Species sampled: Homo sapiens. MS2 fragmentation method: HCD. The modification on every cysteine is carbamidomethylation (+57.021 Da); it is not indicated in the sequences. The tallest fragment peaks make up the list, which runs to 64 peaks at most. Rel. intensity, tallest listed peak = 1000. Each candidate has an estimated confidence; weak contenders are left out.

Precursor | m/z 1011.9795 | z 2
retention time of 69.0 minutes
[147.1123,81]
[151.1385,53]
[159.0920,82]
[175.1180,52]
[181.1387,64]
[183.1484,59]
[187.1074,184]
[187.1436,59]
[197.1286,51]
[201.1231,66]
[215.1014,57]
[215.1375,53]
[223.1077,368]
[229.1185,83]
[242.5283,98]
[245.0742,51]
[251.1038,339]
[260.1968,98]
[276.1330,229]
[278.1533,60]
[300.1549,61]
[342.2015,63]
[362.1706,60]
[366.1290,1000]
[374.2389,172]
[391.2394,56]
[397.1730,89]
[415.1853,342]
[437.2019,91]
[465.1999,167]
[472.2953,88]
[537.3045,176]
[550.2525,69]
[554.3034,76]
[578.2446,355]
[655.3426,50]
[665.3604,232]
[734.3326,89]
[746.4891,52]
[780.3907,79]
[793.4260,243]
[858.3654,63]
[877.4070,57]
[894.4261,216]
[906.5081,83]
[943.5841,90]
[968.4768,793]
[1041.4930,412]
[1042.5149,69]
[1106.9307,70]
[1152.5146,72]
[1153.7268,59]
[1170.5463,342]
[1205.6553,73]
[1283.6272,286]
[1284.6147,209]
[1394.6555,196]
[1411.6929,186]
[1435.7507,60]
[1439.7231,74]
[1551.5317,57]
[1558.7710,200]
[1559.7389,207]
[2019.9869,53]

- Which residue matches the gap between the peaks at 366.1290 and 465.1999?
  The observed gap, 99.0709, agrees with the residue mass of valine (V), 99.0684.

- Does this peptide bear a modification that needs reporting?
  None to report.

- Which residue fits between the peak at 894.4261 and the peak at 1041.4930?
  Spacing 147.0669 -> phenylalanine (F), residue mass 147.0684.

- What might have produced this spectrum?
  SYDVFQLEFNDGAYNIK
Match confidence: firm, 99%
Not ruled out: none in contention

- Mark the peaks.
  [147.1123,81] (y1)
[151.1385,53] (?)
[159.0920,82] (?)
[175.1180,52] (?)
[181.1387,64] (?)
[183.1484,59] (?)
[187.1074,184] (internal DV-CO)
[187.1436,59] (?)
[197.1286,51] (?)
[201.1231,66] (?)
[215.1014,57] (internal DV)
[215.1375,53] (?)
[223.1077,368] (a2)
[229.1185,83] (?)
[242.5283,98] (?)
[245.0742,51] (?)
[251.1038,339] (b2)
[260.1968,98] (y2)
[276.1330,229] (internal FQ)
[278.1533,60] (?)
[300.1549,61] (?)
[342.2015,63] (?)
[362.1706,60] (internal DVF)
[366.1290,1000] (b3)
[374.2389,172] (y3)
[391.2394,56] (?)
[397.1730,89] (?)
[415.1853,342] (?)
[437.2019,91] (a4)
[465.1999,167] (b4)
[472.2953,88] (?)
[537.3045,176] (y4)
[550.2525,69] (?)
[554.3034,76] (?)
[578.2446,355] (?)
[655.3426,50] (?)
[665.3604,232] (y6)
[734.3326,89] (?)
[746.4891,52] (?)
[780.3907,79] (y7)
[793.4260,243] (?)
[858.3654,63] (?)
[877.4070,57] (y8-NH3)
[894.4261,216] (y8)
[906.5081,83] (?)
[943.5841,90] (?)
[968.4768,793] (y16²⁺)
[1041.4930,412] (y9)
[1042.5149,69] (?)
[1106.9307,70] (?)
[1152.5146,72] (y10-H2O)
[1153.7268,59] (?)
[1170.5463,342] (y10)
[1205.6553,73] (?)
[1283.6272,286] (y11)
[1284.6147,209] (?)
[1394.6555,196] (y12-NH3)
[1411.6929,186] (y12)
[1435.7507,60] (?)
[1439.7231,74] (?)
[1551.5317,57] (?)
[1558.7710,200] (y13)
[1559.7389,207] (?)
[2019.9869,53] (?)

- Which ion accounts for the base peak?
  The annotation at m/z 366.1290 is b3, which stands for the first 3 residues (SYD), charge 1+.